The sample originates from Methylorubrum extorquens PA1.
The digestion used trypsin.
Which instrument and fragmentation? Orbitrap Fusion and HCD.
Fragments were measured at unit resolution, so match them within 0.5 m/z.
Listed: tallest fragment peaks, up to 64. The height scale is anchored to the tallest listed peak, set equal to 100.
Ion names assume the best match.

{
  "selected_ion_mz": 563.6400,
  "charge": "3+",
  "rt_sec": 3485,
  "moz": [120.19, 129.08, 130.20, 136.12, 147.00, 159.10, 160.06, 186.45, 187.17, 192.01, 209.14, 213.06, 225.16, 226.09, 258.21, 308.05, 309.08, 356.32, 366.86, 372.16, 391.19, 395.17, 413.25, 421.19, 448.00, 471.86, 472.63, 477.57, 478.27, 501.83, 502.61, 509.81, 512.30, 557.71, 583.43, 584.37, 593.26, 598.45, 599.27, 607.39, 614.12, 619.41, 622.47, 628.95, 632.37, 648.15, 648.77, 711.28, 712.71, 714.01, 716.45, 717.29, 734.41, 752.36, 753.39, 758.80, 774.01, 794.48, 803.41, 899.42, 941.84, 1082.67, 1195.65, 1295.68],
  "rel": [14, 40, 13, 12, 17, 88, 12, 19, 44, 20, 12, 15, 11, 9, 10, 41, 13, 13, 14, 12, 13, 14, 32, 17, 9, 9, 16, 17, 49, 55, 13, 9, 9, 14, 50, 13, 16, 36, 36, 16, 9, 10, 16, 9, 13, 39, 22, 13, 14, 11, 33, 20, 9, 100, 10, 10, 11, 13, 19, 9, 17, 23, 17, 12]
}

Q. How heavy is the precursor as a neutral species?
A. The m/z less the proton mass (1.00728), all multiplied by 3, is 1687.898 Da.

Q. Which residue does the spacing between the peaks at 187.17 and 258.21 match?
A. The difference is 71.04, which corresponds to alanine (A), residue mass 71.04.

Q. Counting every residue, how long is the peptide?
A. Number of residues: 14.

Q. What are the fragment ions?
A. 129.08: y1-18; 136.12: Y immonium; 147.00: y1; 159.10: a2; 187.17: b2; 258.21: b3; 395.17: b4; 477.57: y7(2+) or b12(3+); 478.27: y11(3+); 501.83: y12(3+); 557.71: prec-18(3+); 583.43: y4; 584.37: y4 M+1; 598.45: y9(2+); 607.39: b6; 648.15: y10(2+); 711.28: y5; 716.45: y11(2+); 752.36: y12(2+); 1082.67: y8; 1195.65: y9

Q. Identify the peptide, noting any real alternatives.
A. SVAHVIEEIKYC(+57.02)LK
Estimated confidence: confident, 99%

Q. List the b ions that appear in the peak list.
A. b2, b3, b4 and b6.